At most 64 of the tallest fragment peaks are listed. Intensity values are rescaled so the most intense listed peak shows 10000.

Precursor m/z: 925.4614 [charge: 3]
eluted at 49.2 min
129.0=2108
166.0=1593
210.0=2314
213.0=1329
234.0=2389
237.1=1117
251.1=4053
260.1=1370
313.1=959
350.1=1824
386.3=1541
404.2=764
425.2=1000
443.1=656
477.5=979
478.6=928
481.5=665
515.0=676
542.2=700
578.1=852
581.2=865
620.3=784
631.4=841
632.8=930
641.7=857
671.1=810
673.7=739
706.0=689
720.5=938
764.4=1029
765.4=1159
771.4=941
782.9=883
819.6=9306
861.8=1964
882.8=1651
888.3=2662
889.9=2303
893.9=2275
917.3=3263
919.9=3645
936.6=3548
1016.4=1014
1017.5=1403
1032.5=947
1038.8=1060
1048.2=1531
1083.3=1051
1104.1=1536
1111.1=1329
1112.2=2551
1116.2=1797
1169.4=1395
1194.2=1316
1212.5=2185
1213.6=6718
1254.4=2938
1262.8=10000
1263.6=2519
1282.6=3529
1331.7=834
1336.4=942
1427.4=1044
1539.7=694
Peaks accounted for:
260.1  y2+ +LK
631.4  y5+ +LEE
1016.4  y8+ +DNR
1331.7  y11+ +SLD
1539.7  y13+ +HA
1048.2  y18++
1112.2  y19++ +Q
1213.6  y21++ +SD
1262.8  y22++ +V
251.1  b2+ +IH
350.1  b3+ +V
129.0  y1-H2O+
1032.5  b9-H2O+
Sequences that fit:
  IHVSDQEIQNAHASLDDNRLEELK - 0.90
Elemental formula: C116H188N36O43
Error: -0.3 ppm
Intensity explained: 29%
Bond coverage: 9 of 23
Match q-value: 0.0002
Neutral mass: 2773.362 Da
Residues the ladder does not order: I1-H2, S4-D5, E7-A11, H12-A13, S14-D16, D17-R19, L20-E22, L23-K24

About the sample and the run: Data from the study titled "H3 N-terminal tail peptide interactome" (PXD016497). The sample was obtained from Xenopus laevis. Conditions of this sample: material: egg extract; extract: biotinylated H3.3 N-terminal tail peptide pull-down, streptavidin beads. Digestion enzyme: trypsin. MS2 spectra: HCD, acquired on Orbitrap Fusion. Fragments were measured at unit resolution, so match them within 0.5 m/z.